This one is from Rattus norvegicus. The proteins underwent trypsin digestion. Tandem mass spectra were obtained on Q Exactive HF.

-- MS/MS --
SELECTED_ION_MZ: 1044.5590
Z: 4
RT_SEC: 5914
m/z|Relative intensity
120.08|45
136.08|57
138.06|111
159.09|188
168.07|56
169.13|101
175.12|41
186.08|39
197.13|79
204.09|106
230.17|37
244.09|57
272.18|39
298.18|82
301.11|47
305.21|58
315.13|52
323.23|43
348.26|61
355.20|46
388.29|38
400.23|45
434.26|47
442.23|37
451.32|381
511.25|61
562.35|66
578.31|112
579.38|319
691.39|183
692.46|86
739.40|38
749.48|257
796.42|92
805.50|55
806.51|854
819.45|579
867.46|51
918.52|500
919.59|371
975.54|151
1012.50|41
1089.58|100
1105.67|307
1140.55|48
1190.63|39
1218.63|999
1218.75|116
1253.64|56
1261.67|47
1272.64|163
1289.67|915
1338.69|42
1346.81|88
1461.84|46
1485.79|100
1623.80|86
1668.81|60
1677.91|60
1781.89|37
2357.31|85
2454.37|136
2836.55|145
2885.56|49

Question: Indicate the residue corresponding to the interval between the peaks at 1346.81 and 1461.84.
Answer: Gap of 115.03 observed, consistent with residue mass 115.03 for aspartate (D).

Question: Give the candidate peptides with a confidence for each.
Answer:
#1 [TMTpro]-EGSLQVGNEAPVTGSSPLGATQLDTDGALWLGGLQK[TMTpro], probability 99%

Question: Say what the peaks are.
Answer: 451.32 is y1, 579.38 is y2, 692.46 is y3, 749.48 is y4, 806.51 is y5, 919.59 is y6, 1105.67 is y7, 1218.75 is y8, 1346.81 is y10, 1461.84 is y11, 1677.91 is y13, 434.26 is b1, 578.31 is b3, 691.39 is b4, 819.45 is b5, 918.52 is b6, 975.54 is b7, 1089.58 is b8, 1218.63 is b9, 1289.67 is b10, 1485.79 is b12, 562.35 is y2-NH3, 1272.64 is b10-NH3, 1190.63 is a9, 1261.67 is a10, 169.13 is PV-CO internal, 197.13 is PV internal, 244.09 is NE internal, 298.18 is PVT internal, 301.11 is GNE internal, 315.13 is NEA internal, 355.20 is PVTG internal, 442.23 is PVTGS internal, 159.09 is W immonium, 305.21 is tag ion

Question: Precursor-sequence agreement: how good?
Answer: m/z calculated: 1044.5584. Resulting error: +0.6 ppm.